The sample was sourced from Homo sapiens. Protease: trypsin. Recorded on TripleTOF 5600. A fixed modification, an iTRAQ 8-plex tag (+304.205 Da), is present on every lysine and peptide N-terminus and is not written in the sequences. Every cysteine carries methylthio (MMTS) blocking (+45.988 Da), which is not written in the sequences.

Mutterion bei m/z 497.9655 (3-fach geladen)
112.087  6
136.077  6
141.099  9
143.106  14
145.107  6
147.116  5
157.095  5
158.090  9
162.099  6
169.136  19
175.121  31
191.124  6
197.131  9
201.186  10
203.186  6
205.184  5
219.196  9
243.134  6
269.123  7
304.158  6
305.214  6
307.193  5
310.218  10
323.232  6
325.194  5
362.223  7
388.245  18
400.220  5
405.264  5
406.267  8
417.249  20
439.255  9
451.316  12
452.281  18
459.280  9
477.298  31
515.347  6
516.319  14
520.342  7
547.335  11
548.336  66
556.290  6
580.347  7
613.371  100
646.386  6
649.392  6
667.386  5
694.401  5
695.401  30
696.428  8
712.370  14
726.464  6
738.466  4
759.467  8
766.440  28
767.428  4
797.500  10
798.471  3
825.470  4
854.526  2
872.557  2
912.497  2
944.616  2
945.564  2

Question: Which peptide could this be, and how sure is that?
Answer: TAAFALPVLER (very strong)

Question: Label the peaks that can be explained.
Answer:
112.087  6 imm. R-17
136.077  6 none
141.099  9 none
143.106  14 none
145.107  6 none
147.116  5 none
157.095  5 none
158.090  9 y1-17
162.099  6 none
169.136  19 PV-28 internal
175.121  31 y1
191.124  6 none
197.131  9 PV internal
201.186  10 none
203.186  6 none
205.184  5 none
219.196  9 none
243.134  6 LE internal
269.123  7 none
304.158  6 y2
305.214  6 cleaved tag
307.193  5 y5(2+)
310.218  10 LPV internal
323.232  6 none
325.194  5 none
362.223  7 none
388.245  18 none
400.220  5 y3-17
405.264  5 none
406.267  8 b1
417.249  20 y3
439.255  9 PVLE internal
451.316  12 none
452.281  18 none
459.280  9 b2-18
477.298  31 b2
515.347  6 none
516.319  14 y4
520.342  7 a3
547.335  11 none
548.336  66 b3
556.290  6 none
580.347  7 none
613.371  100 y5
646.386  6 none
649.392  6 none
667.386  5 none
694.401  5 none
695.401  30 b4
696.428  8 none
712.370  14 none
726.464  6 y6
738.466  4 none
759.467  8 none
766.440  28 b5
767.428  4 none
797.500  10 y7
798.471  3 none
825.470  4 none
854.526  2 none
872.557  2 none
912.497  2 none
944.616  2 none
945.564  2 none

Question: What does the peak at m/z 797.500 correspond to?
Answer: You are looking at y7 at m/z 797.500, which corresponds to the last 7 residues (ALPVLER), charge 1+.

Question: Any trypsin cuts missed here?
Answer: No, none.

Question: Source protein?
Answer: Probable ATP-dependent RNA helicase DDX27 (DDX27, Q96GQ7), residues 238 to 248.